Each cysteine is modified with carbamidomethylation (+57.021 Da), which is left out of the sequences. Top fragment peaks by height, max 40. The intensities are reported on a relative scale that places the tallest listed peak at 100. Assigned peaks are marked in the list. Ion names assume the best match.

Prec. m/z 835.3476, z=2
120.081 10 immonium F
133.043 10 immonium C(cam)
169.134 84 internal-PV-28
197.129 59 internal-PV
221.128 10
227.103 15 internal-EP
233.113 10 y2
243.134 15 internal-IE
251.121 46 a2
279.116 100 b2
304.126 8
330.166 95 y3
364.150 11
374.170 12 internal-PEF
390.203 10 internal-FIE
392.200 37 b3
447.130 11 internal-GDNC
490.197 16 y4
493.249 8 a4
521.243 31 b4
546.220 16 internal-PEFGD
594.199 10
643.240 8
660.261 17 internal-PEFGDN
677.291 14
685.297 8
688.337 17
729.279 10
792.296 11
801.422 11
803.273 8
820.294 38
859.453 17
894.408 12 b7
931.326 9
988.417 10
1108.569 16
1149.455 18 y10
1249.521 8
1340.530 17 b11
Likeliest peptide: MFIEPEFGDNCPVD 0.99
Precursor mass error: +0.4 ppm | Share of listed intensity explained: 74% | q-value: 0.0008 | Protein match: Peroxiredoxin sll1621 (sll1621, P73728) | Organism: Synechocystis sp. | Precursor neutral mass: 1668.681 Da

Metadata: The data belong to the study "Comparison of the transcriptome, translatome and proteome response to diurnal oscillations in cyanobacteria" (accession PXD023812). This one is from Synechocystis sp. PCC 6803 substr. GT-I. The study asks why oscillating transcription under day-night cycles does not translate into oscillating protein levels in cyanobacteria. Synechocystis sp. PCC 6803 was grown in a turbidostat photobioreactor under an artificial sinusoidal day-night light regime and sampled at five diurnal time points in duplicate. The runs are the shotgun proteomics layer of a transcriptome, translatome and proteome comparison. The sample: strain: PCC 6803 substrain GT-I; material: cells; medium: BG-11; setting: turbidostat photobioreactor, artificial day-night light regime, 7% CO2. The enzyme used for digestion was trypsin. Instrument: Q Exactive HF, HCD.